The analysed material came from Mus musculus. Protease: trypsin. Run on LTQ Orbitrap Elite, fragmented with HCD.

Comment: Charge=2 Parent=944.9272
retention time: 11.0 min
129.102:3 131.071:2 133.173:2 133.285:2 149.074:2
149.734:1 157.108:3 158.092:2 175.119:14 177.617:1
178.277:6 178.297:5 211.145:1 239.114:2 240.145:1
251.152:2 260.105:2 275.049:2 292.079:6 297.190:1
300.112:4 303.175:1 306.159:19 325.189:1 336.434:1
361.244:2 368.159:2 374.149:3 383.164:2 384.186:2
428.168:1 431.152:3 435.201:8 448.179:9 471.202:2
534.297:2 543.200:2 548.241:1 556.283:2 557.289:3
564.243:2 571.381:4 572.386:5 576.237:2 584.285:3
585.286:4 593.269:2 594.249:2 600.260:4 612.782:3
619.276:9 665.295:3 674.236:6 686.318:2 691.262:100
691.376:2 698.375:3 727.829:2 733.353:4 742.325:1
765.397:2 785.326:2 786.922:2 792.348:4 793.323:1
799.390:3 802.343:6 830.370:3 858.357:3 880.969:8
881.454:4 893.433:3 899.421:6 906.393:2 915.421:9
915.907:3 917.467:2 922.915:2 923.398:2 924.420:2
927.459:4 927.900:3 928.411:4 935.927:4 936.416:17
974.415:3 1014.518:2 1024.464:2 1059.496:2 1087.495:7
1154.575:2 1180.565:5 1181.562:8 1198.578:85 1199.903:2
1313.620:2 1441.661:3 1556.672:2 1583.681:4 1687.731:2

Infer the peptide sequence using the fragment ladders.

Neutral mass 1887.840 Da (precursor m/z 944.9272, 2+).

The y-ion series, read from the C-terminus, with a start of 19.018 (water plus a proton):
y1 175.119: +156.101 = R
y2 306.159: +131.040 = M
y3 435.201: +129.042 = E
y4 564.243: +129.042 = E
y5 665.295: +101.052 = T
y6 802.343: +137.048 = H
y7 915.421: +113.078 = L/I
y 1198.578: +283.157 = unidentified residues
y 1313.620: +115.042 = D
y 1441.661: +128.041 = Q
Mass difference, last y ion to MH+: 447.19 = unidentified residues

b ions, from the N-terminus, starting at a proton (1.007):
b2 292.079: +291.072 = a gap consistent with C(+57.02) + M
b3 448.179: +156.100 = R
b4 576.237: +128.058 = Q
b5 691.262: +115.025 = D
b 974.415: +283.153 = unidentified residues
b 1087.495: +113.080 = L/I
b 1583.681: +496.186 = unidentified residues
Final b -> MH+ less water: 287.16 = a gap consistent with M + R

From these steps alone: <gap 291.072>RQD<gap 283.153>LHTEEMR. L is written for L/I.

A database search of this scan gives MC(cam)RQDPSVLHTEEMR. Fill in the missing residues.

MC(cam) weighs 291.071, for the gap of 291.072.
PSV weighs 283.153, for the gap of 283.153.
The peptide's calculated mass is 1887.839 Da.

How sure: near certain
Peaks accounted for: 175.119 [y1+ +R] | 306.159 [y2+ +M] | 435.201 [y3+ +E] | 564.243 [y4+ +E] | 665.295 [y5+ +T] | 802.343 [y6+ +H] | 915.421 [y7+ +L] | 1014.518 [y8+ +V] | 1198.578 [y10+ +PS] | 1313.620 [y11+ +D] | 1441.661 [y12+ +Q] | 799.390 [y13++ +R] | 292.079 [b2+ +MC(cam)] | 448.179 [b3+ +R] | 576.237 [b4+ +Q] | 691.262 [b5+ +D] | 974.415 [b8+ +PSV] | 1087.495 [b9+ +L] | 612.782 [b10++ +H] | 727.829 [b12++ +TE] | 1583.681 [b13+ +E] | 792.348 [b13++] | 157.108 [y1-H2O+] | 158.092 [y1-NH3+] | 785.326 [y6-NH3+] | 1180.565 [y10-H2O+] | 1181.562 [y10-NH3+] | 431.152 [b3-NH3+] | 674.236 [b5-NH3+] | 548.241 [a4+] | 935.927 [precursor-H2O++] | 936.416 [precursor-NH3++] | 239.114 [internal HT] | 251.152 [internal LH]